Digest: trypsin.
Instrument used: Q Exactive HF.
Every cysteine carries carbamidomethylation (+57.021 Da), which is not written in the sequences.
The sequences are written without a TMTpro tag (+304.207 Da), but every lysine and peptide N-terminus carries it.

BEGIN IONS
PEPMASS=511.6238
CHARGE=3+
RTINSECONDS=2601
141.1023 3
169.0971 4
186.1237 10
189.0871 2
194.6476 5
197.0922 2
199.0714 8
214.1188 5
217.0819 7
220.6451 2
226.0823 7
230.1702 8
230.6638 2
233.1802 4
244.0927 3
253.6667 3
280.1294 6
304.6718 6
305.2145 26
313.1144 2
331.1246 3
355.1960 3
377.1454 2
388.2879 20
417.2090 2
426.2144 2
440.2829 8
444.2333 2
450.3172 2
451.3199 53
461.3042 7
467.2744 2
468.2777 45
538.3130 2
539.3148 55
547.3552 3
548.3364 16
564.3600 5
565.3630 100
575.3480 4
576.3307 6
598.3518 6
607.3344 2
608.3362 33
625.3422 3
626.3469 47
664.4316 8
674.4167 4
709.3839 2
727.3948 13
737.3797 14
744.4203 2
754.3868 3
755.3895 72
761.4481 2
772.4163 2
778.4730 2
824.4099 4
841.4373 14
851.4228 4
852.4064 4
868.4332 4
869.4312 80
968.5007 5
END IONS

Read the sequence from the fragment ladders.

The precursor's neutral mass is 1531.850 Da, given m/z 511.6238 and charge 3+.

y series, read from the C-terminus, starting from water plus a proton (19.018):
y1 451.3199: +432.3021 = K(+304.21)
y2 565.3630: +114.0431 = N
y3 664.4316: +99.0686 = V
y4 778.4730: +114.0414 = N
Intact peptide (MH+) less the final y ion: 754.38 = a gap, left open

Reading the b ions from the N-terminus, with a proton (1.007) as the start:
b1 468.2777: +467.2704 = Y with the terminal +304.21
b2 539.3148: +71.0371 = A
b3 626.3469: +87.0321 = S
b4 755.3895: +129.0426 = E
b5 869.4312: +114.0417 = N
b6 968.5007: +99.0695 = V
Beyond the last b ion, up to the whole peptide (MH+, less water): 546.35 = a mass that would fit K(+304.21) + N

Match = YASENVNK, mass (calc.) = 1531.849 Da.

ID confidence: confident
Fragment assignments: 565.3630: y2; 869.4312: b5; 755.3895: b4; 539.3148: b2; 451.3199: y1; 626.3469: b3; 468.2777: b1; 608.3362: b3-H2O; 305.2145: whole tag; 548.3364: y2-NH3; 737.3797: b4-H2O; 841.4373: a5; 727.3948: a4; 186.1237: internal NV-CO; 664.4316: y3; 440.2829: a1; 199.0714: internal SE-H2O; 226.0823: internal EN-H2O; 217.0819: internal SE; 598.3518: a3; 968.5007: b6; 214.1188: internal NV; 852.4064: b5-NH3; 851.4228: b5-H2O; 244.0927: internal EN; 331.1246: internal SEN; 547.3552: y2-H2O; 189.0871: internal SE-CO; 761.4481: y4-NH3; 313.1144: internal SEN-H2O; 778.4730: y4